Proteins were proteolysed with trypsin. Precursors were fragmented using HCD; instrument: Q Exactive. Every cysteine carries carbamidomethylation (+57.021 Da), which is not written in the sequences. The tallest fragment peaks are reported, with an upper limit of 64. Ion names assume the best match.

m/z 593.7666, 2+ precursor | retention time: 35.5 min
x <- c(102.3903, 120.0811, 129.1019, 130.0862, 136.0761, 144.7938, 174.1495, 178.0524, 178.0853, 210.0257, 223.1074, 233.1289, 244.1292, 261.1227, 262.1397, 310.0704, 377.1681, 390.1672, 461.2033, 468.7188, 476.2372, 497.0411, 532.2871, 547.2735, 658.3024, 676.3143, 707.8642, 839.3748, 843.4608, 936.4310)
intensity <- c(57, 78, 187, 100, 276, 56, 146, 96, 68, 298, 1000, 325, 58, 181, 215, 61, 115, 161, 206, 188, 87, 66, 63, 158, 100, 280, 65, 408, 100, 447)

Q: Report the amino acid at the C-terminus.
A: Lysine [K].

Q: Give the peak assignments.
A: y2 = 262.1397 | y3 = 377.1681 | y4 = 476.2372 | y5 = 547.2735 | y6 = 676.3143 | y7 = 839.3748 | y8 = 936.4310 | y8(2+) = 468.7188 | y1-18 = 129.1019 | y1-17 = 130.0862 | y2-18 = 244.1292 | y6-18 = 658.3024 | a2 = 223.1074 | internal-YP-28 = 233.1289 | internal-YP = 261.1227 | internal-PYE = 390.1672 | internal-PYEA = 461.2033 | Y immonium = 136.0761

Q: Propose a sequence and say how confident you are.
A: SYPYEAVDDK - 99%